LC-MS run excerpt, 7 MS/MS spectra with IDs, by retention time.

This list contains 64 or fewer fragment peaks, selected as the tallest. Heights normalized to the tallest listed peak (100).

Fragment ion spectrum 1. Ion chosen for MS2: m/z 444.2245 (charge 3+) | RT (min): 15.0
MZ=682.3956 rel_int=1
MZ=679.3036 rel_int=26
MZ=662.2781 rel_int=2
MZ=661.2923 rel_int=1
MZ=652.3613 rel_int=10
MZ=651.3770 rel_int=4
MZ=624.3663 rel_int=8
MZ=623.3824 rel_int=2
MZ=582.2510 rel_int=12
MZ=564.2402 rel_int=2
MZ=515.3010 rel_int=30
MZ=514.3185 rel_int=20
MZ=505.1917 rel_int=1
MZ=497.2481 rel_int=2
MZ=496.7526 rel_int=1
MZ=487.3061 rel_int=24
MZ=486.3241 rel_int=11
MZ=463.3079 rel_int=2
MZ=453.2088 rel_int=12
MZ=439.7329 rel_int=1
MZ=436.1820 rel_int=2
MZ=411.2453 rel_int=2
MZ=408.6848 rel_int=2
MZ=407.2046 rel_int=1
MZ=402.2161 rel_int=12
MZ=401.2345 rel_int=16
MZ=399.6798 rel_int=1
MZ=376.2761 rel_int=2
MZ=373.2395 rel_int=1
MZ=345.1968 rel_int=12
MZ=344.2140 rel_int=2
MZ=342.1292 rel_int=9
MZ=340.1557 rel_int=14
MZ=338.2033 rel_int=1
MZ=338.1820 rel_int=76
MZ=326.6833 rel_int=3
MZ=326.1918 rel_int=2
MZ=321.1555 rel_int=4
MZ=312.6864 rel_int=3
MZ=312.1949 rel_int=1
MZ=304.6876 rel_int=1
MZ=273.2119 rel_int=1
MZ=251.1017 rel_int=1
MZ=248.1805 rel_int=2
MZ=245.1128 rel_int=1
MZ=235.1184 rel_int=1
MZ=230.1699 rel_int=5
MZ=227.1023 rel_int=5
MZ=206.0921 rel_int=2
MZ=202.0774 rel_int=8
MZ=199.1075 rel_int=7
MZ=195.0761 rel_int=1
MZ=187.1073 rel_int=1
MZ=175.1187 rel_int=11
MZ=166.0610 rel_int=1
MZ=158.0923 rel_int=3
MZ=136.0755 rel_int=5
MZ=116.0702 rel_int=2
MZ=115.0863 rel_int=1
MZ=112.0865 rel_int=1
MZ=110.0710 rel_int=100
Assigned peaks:
y1 +R: 175.12
y2 +Y: 338.18
y3 +N[+0.9840]: 453.21
y4 +E: 582.25
y5 +P: 679.30
y5(2+): 340.16
y6(2+) +H: 408.68
b1 +[+229.1629]-N[+0.9840]: 345.20
b2 +G: 402.22
b3 +I: 515.30
b4 +H: 652.36
b4(2+): 326.68
b6(2+) +PE: 439.73
b7(2+) +N[+0.9840]: 497.25
y1-NH3: 158.09
y2-NH3: 321.16
y3-NH3: 436.18
y4-H2O: 564.24
y5-H2O: 661.29
y5-NH3: 662.28
y6-H2O(2+): 399.68
a3: 487.31
a4: 624.37
int PE-CO: 199.11
int PE: 227.10
int HP: 235.12
int PEN[+0.9840]: 342.13
int PEN[+0.9840]Y: 505.19
Imm-H: 110.07
Imm-R-NH3: 112.09
Imm-Y: 136.08
cleaved tag: 230.17
Ranking:
* [+229.1629]-N[+0.9840]GIHPEN[+0.9840]YR [firm]

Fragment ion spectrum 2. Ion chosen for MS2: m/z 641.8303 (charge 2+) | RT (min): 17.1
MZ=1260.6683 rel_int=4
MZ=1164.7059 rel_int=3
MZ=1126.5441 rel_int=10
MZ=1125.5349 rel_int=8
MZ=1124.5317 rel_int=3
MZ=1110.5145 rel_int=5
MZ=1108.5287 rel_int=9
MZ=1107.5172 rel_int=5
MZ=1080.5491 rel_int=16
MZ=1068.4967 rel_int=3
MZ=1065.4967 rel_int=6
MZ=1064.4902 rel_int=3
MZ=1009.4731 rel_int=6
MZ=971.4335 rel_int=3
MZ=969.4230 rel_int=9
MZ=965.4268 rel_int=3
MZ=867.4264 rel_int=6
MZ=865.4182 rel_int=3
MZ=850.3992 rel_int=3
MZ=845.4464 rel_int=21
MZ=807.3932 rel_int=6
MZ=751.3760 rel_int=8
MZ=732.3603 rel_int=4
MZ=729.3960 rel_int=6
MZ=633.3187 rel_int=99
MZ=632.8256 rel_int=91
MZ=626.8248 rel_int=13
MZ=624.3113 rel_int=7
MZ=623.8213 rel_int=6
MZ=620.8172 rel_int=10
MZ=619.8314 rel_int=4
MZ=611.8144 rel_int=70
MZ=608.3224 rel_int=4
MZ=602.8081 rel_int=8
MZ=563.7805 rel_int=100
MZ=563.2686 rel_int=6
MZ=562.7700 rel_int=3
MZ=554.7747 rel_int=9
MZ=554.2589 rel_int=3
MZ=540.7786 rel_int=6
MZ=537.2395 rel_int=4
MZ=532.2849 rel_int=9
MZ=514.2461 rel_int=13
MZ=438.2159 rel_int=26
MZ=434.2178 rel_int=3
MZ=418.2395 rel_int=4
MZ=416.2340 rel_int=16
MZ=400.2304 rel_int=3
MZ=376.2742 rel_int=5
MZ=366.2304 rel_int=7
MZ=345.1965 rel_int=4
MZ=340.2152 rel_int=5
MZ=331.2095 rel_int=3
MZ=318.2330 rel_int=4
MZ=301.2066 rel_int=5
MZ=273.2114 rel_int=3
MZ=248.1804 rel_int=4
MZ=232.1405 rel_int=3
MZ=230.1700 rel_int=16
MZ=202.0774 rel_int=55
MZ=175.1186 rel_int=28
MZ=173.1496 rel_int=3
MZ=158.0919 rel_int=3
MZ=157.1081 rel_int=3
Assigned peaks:
y1 +R: 175.12
y3 +GV: 331.21
y4 +S: 418.24
y5 +N: 532.28
y7 +AE: 732.36
y8 +L: 845.45
b1 +[+229.1629]-A: 301.21
b2 +D[+21.9819]: 438.22
b5 +LAE: 751.38
b6 +N: 865.42
b8 +SG: 1009.47
b9 +V: 1108.53
y1-H2O: 157.11
y1-NH3: 158.09
y4-H2O: 400.23
y9-NH3: 965.43
a1: 273.21
a9: 1080.55
parent-H2O(2+): 632.83
parent-NH3(2+): 633.32
cleaved tag: 230.17
Ranking:
* [+229.1629]-ADLAENSGVR with a sodium ion in place of a proton (+21.982 Da) (unlocalised) [good]

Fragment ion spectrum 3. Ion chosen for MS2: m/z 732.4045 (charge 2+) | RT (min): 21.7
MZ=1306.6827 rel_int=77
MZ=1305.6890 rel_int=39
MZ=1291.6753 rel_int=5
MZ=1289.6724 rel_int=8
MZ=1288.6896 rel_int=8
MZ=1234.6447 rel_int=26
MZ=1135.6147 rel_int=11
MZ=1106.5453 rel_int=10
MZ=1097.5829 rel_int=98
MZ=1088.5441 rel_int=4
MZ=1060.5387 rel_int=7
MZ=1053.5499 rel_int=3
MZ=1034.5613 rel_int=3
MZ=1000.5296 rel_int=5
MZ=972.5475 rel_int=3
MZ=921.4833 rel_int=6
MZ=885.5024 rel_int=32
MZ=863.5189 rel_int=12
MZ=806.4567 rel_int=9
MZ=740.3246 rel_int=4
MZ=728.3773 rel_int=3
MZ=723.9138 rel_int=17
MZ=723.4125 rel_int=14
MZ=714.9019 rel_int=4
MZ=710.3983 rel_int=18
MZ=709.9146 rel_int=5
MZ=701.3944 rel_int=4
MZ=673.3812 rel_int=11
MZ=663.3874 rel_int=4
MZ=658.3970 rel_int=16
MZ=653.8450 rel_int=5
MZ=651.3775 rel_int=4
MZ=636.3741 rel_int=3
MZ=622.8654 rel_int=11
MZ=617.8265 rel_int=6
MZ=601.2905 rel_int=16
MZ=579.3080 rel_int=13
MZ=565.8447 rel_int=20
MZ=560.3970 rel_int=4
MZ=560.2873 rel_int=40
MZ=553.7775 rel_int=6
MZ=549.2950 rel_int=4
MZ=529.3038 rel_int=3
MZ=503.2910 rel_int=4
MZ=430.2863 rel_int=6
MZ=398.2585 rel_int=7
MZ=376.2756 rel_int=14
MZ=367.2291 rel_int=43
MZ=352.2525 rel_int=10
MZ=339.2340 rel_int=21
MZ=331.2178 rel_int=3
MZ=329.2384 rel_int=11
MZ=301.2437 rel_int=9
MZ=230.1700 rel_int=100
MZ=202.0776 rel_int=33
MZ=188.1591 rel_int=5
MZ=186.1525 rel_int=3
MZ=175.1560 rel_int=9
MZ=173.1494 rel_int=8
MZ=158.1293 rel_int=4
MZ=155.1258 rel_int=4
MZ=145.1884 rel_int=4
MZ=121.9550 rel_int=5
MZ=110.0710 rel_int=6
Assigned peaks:
y1 +K[+229.1629]: 376.28
y3 +AI: 560.40
y6 +TMA: 863.52
y7 +D[+21.9819]: 1000.53
y8 +P: 1097.58
y8(2+): 549.30
b1 +[+229.1629]-H: 367.23
b3 +PD[+21.9819]: 601.29
b8: 1088.54
a1: 339.23
a8: 1060.54
Imm-H: 110.07
cleaved tag: 230.17
Ranking:
* [+229.1629]-HPDTMAAIK[+229.1629], carrying a sodium ion in place of a proton (+21.982 Da) at an undetermined site [good]

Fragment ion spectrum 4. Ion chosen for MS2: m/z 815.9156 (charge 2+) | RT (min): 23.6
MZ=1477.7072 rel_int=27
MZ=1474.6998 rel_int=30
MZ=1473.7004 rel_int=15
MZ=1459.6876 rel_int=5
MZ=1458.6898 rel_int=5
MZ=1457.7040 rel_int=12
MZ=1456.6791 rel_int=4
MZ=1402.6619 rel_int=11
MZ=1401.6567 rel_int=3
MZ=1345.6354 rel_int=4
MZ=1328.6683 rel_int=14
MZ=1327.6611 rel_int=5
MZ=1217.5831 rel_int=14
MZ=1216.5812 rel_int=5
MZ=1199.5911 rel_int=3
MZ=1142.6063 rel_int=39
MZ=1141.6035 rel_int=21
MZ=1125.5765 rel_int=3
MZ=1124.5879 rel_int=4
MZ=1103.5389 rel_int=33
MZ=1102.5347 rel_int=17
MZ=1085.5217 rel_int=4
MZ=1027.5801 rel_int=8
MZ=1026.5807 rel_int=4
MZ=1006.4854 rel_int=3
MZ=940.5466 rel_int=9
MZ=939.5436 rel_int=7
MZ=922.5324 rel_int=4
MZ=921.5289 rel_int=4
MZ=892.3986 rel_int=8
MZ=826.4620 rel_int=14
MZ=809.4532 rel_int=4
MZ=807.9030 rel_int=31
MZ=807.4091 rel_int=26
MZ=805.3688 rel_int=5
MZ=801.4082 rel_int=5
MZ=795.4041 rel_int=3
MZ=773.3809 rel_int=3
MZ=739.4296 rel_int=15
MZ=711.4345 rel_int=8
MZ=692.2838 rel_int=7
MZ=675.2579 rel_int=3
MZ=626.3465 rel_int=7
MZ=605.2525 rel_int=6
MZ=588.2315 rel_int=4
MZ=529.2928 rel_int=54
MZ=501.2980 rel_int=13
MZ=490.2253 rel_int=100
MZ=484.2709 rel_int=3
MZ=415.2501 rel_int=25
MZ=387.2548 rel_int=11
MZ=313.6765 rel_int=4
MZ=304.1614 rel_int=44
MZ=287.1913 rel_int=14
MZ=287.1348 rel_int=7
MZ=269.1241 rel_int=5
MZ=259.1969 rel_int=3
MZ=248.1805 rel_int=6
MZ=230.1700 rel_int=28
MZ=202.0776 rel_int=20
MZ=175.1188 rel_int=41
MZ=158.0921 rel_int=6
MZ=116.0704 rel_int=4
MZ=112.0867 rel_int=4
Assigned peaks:
y1 +R: 175.12
y2 +E: 304.16
y4 +GE: 490.23
y5 +N[+0.9840]: 605.25
y6 +S: 692.28
y7 +L: 805.37
y8 +S: 892.40
y10 +PL: 1102.53
y11 +N: 1216.58
b1 +[+229.1629]-G: 287.19
b2 +Q: 415.25
b3 +N: 529.29
b4 +P: 626.35
b5 +L: 739.43
b6 +S: 826.46
b7 +L: 939.54
b8 +S: 1026.58
b9 +N[+0.9840]: 1141.60
b11 +GE: 1327.66
y1-NH3: 158.09
y2-NH3: 287.13
y5-NH3: 588.23
y6-NH3: 675.26
b7-H2O: 921.53
b9-NH3: 1124.59
a1: 259.20
a2: 387.25
a3: 501.30
a5: 711.43
parent-NH3(2+): 807.41
Imm-R-NH3: 112.09
cleaved tag: 230.17
Ranking:
* [+229.1629]-GQNPLSLSN[+0.9840]GEER [firm]

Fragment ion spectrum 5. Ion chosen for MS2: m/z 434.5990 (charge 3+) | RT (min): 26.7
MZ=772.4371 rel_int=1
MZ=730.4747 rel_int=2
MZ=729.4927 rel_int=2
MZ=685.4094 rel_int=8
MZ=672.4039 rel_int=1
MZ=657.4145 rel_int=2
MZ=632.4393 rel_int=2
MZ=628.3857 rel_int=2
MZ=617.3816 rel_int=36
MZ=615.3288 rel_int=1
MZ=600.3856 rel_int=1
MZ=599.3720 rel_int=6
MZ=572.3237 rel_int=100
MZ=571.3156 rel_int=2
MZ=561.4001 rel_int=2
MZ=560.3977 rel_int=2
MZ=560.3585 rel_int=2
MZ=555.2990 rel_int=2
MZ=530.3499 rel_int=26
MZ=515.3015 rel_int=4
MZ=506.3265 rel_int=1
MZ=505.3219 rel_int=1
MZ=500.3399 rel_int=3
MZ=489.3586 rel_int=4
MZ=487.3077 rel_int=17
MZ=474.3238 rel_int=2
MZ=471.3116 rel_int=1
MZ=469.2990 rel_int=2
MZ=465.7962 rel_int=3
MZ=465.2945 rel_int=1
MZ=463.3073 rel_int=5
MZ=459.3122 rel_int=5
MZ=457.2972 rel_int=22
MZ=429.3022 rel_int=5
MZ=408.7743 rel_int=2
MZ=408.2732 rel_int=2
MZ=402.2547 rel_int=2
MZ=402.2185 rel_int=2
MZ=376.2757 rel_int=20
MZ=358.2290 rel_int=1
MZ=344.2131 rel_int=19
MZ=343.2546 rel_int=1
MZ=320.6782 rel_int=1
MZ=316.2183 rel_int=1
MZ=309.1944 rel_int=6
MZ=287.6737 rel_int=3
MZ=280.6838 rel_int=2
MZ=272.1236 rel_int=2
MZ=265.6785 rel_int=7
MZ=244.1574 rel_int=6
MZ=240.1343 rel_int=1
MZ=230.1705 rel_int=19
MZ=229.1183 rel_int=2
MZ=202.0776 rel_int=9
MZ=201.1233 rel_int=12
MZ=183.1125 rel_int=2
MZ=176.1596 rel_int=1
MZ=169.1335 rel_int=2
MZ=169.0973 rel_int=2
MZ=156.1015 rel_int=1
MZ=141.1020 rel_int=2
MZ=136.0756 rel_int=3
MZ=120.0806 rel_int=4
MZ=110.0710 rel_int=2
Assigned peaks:
y1 +K[+229.1629]: 376.28
y2 +T[-18.0106]: 459.31
y3 +A: 530.35
y3(2+): 265.68
y4 +S: 617.38
y4(2+): 309.19
b1 +[+229.1629]-N: 344.21
b2 +L: 457.30
b3 +D: 572.32
b4 +I: 685.41
b5 +S: 772.44
y4-H2O: 599.37
b3-NH3: 555.30
a1: 316.22
a2: 429.30
a4: 657.41
int IS-H2O: 183.11
int IS: 201.12
int LD: 229.12
cleaved tag: 230.17
Ranking:
* [+229.1629]-NLDISAT[-18.0106]K[+229.1629] [good]

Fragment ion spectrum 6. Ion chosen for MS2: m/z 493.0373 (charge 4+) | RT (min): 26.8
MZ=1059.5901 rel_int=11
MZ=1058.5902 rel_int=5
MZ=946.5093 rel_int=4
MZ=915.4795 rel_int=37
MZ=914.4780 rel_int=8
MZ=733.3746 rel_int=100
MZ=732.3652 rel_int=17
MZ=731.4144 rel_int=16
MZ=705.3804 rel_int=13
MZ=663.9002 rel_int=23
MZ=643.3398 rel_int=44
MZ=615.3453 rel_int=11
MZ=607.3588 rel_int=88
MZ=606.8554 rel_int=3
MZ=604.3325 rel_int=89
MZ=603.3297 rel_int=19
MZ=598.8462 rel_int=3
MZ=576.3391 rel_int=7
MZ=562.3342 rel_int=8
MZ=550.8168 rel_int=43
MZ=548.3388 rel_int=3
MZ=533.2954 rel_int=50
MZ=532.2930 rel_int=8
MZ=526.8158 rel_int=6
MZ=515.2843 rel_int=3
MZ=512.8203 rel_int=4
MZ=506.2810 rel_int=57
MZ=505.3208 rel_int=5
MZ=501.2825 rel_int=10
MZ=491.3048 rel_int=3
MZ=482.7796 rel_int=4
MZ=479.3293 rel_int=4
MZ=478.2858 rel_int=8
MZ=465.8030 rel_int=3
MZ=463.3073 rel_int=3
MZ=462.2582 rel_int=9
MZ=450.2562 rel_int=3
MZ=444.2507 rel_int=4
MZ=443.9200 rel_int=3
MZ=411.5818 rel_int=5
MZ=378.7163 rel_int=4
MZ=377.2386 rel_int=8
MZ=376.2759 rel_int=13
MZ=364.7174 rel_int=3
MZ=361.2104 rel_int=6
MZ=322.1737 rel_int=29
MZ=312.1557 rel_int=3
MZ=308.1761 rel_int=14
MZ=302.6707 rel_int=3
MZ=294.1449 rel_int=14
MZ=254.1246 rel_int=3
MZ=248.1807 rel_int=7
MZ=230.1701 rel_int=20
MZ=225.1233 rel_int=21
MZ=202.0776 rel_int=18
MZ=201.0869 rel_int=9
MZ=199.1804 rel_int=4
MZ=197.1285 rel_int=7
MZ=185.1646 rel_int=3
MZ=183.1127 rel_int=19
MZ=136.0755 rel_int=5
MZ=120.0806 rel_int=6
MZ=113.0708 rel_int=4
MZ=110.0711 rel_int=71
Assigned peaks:
y1 +K[+229.1629]: 376.28
y2 +E: 505.32
y4 +PE: 731.41
y6(2+) +NR: 501.28
y7(2+) +V: 550.82
y8(2+) +L: 607.36
y9(2+) +I: 663.90
b1 +[+229.1629]-F: 377.24
b2 +E: 506.28
b3 +H: 643.34
b3(2+): 322.17
b4(2+) +I: 378.72
y8-NH3(2+): 598.85
b7-NH3(2+): 533.30
a2: 478.29
a3: 615.35
Imm-H: 110.07
Imm-F: 120.08
cleaved tag: 230.17
Ranking:
* [+229.1629]-FEHILVNRPEEK[+229.1629] [firm]

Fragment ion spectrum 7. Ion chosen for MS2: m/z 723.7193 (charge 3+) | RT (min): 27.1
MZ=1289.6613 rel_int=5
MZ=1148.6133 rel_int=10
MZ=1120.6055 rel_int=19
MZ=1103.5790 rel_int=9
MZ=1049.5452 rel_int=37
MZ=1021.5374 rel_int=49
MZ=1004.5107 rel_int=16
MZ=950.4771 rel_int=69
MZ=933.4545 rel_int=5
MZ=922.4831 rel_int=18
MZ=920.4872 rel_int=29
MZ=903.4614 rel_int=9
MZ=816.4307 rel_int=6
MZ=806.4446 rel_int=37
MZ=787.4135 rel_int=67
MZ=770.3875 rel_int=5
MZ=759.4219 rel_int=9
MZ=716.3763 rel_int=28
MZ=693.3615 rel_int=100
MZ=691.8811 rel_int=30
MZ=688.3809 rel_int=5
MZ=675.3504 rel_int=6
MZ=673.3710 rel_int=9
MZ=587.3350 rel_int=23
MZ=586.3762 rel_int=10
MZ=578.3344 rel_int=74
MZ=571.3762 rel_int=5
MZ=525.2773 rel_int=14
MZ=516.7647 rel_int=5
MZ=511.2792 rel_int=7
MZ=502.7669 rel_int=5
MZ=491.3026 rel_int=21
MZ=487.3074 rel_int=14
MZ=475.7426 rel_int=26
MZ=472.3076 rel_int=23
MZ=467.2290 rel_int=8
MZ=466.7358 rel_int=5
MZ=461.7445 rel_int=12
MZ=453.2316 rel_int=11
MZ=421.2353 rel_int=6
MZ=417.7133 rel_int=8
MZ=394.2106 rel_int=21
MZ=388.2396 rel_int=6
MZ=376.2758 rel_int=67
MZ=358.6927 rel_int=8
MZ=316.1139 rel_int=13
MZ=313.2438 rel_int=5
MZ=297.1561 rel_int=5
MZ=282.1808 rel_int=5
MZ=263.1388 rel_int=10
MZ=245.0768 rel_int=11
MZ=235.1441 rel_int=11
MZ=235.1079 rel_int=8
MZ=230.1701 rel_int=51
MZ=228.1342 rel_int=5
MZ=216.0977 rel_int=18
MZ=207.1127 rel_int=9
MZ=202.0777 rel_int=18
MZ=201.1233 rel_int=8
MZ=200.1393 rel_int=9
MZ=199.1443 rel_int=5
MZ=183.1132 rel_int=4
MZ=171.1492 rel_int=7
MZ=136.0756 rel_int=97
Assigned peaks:
y1 +K[+229.1629]: 376.28
y2 +D: 491.30
y3 +S: 578.33
y4 +D: 693.36
y5 +L: 806.44
y6 +N: 920.49
y7 +T: 1021.54
y8 +V: 1120.61
b2 +NK[+229.1629]: 472.31
b3 +D: 587.34
b4 +E: 716.38
b4(2+): 358.69
b5 +A: 787.41
b5(2+): 394.21
b6 +Y: 950.48
b6(2+): 475.74
b7 +V: 1049.55
b7(2+): 525.28
b8 +V: 1148.61
y4-H2O: 675.35
y6-NH3: 903.46
y7-NH3: 1004.51
y8-NH3: 1103.58
b5-NH3: 770.39
b6-NH3: 933.45
b6-H2O(2+): 466.74
b6-NH3(2+): 467.23
b7-NH3(2+): 516.76
a4: 688.38
a5: 759.42
a6: 922.48
int VV-CO: 171.15
int VT-H2O: 183.11
int VV: 199.14
int NL-CO: 200.14
int VT: 201.12
int AY-CO: 207.11
int TN: 216.10
int NL: 228.13
int AY: 235.11
int YV-CO: 235.14
int DE: 245.08
int YV: 263.14
int DEA: 316.11
int K[+229.1629]DEA: 673.37
Imm-Y: 136.08
cleaved tag: 230.17
Ranking:
* NK[+229.1629]DEAYVVTNLDSDK[+229.1629] [firm]

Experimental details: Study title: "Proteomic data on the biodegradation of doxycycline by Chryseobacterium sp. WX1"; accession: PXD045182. Source species: Chryseobacterium sp. P567. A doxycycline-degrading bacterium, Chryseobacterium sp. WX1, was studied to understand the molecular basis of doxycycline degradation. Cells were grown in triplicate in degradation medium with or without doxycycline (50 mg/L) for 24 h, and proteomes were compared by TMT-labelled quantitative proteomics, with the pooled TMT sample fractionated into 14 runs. Conditions of this sample: strain: WX1; material: cells; time: 24 h; medium: doxycycline degradation medium. The sample was digested using trypsin. Spectra were acquired by HCD fragmentation; the instrument was Orbitrap Exploris 480.